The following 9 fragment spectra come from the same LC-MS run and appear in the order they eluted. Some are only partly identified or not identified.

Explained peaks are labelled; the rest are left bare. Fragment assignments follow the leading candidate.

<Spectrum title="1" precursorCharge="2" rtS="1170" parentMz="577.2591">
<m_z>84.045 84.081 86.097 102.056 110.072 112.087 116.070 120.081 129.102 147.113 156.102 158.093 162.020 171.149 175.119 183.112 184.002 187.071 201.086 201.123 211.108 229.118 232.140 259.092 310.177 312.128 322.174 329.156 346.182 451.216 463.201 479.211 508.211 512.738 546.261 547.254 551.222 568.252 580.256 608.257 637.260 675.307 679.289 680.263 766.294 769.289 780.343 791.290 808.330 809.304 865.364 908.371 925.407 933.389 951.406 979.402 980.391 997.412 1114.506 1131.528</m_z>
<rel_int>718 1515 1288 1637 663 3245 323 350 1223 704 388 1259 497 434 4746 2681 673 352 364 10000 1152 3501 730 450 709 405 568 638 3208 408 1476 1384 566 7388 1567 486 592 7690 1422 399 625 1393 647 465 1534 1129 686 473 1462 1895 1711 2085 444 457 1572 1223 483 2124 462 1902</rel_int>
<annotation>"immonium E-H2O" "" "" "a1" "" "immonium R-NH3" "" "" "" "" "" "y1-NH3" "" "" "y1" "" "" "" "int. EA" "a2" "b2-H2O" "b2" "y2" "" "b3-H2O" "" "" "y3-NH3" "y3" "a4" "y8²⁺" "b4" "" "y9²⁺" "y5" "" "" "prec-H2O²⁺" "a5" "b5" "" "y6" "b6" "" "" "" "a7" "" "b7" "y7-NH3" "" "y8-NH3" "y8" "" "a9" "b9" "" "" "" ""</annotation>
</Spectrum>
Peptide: EVVEEAENGR + a sodium ion in place of a proton (+21.982 Da) (site open) (confidence 90%)

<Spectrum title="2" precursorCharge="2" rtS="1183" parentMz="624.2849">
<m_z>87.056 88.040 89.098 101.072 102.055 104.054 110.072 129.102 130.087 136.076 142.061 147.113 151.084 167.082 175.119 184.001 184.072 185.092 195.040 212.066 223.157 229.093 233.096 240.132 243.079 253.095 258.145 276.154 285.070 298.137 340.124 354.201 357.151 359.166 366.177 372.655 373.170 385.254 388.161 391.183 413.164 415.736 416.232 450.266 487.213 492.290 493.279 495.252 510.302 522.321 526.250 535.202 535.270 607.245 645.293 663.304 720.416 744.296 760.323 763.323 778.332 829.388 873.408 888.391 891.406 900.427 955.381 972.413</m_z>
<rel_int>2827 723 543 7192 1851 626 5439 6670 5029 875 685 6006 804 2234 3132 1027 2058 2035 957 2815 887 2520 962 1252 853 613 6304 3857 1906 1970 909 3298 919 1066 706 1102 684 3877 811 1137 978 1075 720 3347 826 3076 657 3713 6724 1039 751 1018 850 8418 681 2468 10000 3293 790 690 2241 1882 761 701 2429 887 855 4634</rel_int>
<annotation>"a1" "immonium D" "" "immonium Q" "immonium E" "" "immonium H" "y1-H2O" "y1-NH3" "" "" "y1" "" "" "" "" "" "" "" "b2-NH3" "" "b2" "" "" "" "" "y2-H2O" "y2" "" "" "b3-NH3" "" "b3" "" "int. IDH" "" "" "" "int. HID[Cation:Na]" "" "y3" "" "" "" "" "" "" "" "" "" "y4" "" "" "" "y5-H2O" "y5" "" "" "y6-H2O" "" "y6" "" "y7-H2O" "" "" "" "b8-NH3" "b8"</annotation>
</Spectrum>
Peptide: NNQIDHIDEK plus a sodium ion in place of a proton (+21.982 Da), site not determined (confidence 90%)

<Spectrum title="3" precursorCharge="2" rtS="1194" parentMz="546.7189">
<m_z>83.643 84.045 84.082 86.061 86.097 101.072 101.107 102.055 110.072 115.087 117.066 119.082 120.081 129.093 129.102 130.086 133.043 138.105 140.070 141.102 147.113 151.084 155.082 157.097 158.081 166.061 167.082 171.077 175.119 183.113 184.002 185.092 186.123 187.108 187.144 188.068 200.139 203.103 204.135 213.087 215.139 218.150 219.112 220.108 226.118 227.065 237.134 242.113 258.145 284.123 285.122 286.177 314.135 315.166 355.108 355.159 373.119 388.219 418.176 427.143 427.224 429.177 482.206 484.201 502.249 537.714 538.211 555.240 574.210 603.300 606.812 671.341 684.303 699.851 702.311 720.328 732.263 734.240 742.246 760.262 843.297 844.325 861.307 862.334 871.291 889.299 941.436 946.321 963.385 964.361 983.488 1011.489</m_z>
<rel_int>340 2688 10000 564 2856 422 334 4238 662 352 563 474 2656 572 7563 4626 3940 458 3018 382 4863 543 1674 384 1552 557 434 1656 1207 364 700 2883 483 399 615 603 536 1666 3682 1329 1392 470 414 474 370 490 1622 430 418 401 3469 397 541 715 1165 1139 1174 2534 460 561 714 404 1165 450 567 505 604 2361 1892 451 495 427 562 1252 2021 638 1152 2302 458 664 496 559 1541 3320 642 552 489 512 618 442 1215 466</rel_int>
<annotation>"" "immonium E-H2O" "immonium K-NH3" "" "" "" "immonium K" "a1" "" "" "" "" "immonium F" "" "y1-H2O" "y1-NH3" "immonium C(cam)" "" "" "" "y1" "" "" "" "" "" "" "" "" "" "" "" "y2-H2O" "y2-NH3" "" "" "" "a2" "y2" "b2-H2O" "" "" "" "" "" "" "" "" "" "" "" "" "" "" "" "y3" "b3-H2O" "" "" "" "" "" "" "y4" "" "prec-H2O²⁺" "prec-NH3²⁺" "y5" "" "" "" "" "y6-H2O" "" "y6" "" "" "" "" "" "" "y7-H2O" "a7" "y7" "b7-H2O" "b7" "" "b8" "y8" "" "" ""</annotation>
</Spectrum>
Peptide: ETC[Carbamidomethyl]FAEEGK and a sodium ion in place of a proton (+21.982 Da), position not fixed by the fragments (confidence 90%)

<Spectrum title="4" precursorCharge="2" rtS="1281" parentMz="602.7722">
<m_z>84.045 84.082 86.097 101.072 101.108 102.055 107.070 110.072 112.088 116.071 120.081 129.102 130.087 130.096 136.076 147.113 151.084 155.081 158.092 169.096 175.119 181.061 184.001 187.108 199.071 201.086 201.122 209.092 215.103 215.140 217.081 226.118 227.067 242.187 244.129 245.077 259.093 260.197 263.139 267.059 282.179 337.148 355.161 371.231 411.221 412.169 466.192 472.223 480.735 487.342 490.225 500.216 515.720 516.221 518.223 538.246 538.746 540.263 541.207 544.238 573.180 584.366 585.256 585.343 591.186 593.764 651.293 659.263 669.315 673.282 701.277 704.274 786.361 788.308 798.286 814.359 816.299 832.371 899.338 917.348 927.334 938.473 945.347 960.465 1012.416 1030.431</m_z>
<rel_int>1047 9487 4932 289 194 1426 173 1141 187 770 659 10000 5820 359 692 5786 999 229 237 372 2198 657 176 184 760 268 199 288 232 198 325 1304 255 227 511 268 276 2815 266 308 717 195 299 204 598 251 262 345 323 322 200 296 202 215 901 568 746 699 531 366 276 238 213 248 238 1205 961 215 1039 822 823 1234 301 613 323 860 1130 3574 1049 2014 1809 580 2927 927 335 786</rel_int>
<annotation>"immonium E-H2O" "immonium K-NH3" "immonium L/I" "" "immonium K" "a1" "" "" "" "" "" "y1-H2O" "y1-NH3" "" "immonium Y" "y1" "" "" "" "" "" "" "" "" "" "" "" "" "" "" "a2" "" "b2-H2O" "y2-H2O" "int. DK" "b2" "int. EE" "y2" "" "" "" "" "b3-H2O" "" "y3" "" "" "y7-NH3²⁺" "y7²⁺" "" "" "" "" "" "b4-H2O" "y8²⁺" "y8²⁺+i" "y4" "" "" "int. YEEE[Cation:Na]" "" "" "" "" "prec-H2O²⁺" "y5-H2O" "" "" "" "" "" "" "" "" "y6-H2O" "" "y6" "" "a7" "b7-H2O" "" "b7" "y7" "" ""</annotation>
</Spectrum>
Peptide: EDKYEEEIK and a sodium ion in place of a proton (+21.982 Da), position not fixed by the fragments (confidence 90%)

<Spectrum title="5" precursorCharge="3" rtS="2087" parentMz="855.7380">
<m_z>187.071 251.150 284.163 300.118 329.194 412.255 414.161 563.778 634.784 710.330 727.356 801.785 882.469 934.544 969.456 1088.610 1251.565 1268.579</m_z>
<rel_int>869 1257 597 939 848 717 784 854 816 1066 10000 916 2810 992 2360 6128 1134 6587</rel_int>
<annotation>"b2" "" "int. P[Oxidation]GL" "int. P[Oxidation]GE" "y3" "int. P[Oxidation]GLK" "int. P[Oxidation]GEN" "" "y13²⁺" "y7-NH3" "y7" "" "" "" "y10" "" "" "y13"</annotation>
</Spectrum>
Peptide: GETGAP[Oxidation]GLKGENGLP[Oxidation]GENGAP[Oxidation]GPMGPR (confidence 30%)

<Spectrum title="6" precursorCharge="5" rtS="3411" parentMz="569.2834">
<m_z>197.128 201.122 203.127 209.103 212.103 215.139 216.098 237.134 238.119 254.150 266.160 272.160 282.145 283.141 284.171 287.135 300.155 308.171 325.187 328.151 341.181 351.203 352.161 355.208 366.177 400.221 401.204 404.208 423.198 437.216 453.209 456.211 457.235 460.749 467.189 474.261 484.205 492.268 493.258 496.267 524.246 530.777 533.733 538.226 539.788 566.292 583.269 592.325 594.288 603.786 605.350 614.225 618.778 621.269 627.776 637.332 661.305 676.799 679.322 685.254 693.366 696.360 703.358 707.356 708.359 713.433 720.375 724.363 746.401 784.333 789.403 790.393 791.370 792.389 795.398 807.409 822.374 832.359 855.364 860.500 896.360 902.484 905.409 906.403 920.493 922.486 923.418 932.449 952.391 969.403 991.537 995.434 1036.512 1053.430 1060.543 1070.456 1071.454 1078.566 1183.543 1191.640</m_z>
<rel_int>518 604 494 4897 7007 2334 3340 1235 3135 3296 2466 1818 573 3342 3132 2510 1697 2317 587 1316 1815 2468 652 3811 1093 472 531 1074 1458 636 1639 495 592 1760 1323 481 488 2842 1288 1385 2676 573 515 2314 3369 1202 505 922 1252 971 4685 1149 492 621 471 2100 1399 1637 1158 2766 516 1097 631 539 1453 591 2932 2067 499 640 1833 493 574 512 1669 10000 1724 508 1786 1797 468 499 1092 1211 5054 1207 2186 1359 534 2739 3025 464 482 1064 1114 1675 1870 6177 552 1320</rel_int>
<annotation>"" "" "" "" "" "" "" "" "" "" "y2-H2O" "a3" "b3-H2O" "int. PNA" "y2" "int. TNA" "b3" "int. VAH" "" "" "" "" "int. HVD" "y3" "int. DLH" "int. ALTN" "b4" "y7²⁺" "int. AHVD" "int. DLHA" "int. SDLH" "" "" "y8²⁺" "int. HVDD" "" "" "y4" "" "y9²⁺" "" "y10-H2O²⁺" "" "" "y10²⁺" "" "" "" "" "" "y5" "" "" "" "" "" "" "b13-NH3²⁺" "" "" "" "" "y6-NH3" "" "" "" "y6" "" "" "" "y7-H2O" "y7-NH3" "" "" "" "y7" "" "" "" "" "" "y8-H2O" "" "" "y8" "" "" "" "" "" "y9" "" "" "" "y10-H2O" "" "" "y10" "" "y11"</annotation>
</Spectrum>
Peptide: DALTNAVAHVDDM[Oxidation]PNALSALSDLHAHK (confidence 55%); else DALTNAVAHVDDMP[Oxidation]NALSALSDLHAHK (confidence 25%); else DALTNAVAH[Oxidation]VDDMPNALSALSDLHAHK (confidence 5%)

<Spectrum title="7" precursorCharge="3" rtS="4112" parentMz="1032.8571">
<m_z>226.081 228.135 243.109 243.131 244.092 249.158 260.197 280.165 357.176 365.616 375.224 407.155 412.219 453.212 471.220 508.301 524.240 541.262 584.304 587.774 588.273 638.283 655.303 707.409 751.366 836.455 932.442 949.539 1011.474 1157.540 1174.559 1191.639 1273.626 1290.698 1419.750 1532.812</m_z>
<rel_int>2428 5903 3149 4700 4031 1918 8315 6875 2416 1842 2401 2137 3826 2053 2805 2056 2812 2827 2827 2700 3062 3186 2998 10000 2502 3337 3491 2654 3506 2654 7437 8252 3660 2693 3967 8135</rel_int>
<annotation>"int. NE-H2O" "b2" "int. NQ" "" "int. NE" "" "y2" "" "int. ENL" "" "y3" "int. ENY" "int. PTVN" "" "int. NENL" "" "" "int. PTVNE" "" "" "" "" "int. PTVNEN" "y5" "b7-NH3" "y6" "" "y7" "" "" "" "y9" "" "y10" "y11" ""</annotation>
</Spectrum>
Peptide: NIPTVNENLENYYLEVNQLEK[Carbamidomethyl]FDIK (confidence 40%)

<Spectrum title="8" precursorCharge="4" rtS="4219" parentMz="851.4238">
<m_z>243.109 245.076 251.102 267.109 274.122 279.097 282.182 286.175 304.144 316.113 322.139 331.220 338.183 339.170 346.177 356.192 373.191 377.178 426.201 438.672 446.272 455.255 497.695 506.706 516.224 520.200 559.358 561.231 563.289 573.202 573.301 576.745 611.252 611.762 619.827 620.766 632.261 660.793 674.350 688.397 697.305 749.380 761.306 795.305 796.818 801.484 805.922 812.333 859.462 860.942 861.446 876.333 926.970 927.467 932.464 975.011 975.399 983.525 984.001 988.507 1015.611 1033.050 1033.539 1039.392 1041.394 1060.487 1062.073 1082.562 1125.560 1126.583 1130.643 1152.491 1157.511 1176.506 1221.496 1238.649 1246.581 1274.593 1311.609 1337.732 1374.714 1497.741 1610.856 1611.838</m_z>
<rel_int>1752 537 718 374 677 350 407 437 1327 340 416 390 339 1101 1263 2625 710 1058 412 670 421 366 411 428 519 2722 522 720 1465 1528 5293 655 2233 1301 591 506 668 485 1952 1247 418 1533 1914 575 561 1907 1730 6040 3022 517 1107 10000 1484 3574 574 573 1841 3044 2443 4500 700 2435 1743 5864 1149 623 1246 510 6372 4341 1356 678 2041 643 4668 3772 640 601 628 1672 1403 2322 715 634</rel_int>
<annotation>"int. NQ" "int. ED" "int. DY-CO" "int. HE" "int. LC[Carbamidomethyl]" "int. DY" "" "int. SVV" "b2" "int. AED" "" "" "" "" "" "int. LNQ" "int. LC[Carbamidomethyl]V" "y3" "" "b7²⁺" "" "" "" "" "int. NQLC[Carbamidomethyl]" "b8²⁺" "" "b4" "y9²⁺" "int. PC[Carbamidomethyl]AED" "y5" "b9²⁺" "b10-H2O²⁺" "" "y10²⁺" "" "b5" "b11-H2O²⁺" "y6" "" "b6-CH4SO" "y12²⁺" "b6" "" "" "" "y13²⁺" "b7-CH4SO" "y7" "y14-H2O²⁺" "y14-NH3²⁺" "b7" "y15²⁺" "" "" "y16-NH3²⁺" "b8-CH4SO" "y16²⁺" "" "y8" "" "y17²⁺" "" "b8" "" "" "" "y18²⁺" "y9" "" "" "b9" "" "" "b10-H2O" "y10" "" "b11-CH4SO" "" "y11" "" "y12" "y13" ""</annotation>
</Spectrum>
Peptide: RM[Oxidation]PC[Carbamidomethyl]AEDYLSVVLNQLC[Carbamidomethyl]VLHEK[Carbamidomethyl]TPVSDR (confidence 85%)
Monoisotopic mass: 3401.6530 Da

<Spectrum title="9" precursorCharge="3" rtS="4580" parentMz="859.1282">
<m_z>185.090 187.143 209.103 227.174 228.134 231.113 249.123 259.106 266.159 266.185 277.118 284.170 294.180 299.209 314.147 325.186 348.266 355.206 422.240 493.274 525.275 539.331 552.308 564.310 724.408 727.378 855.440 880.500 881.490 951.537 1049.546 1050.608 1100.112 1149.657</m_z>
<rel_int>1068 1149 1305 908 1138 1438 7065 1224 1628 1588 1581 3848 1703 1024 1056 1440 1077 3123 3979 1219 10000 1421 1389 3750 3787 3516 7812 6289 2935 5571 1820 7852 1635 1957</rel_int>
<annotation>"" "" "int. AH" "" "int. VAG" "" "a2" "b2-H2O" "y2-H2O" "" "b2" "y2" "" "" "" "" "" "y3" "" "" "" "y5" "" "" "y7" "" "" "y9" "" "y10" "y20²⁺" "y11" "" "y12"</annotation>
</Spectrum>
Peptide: EFTPQMQAAYQKVVAGVANALAHK at M+3 (confidence 90%)
Monoisotopic mass: 2571.3268 Da

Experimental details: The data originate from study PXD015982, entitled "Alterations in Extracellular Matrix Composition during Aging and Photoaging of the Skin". The sample is from Homo sapiens. The study examines how intrinsic aging and photoaging change the proteomic composition of the human dermal extracellular matrix. Skin from six donors in two groups (likely young and aged) was sampled at the hip, the inner arm (sun-protected) and the forearm (sun-exposed). Each sample was split into sequential cellular, soluble ECM and insoluble ECM fractions, which were analysed separately. Recorded for this sample: material: skin, inner arm (sun-protected); extract: cellular fraction (NaCl/CHAPS). Protease: trypsin. Instrument of acquisition: LTQ Orbitrap Velos.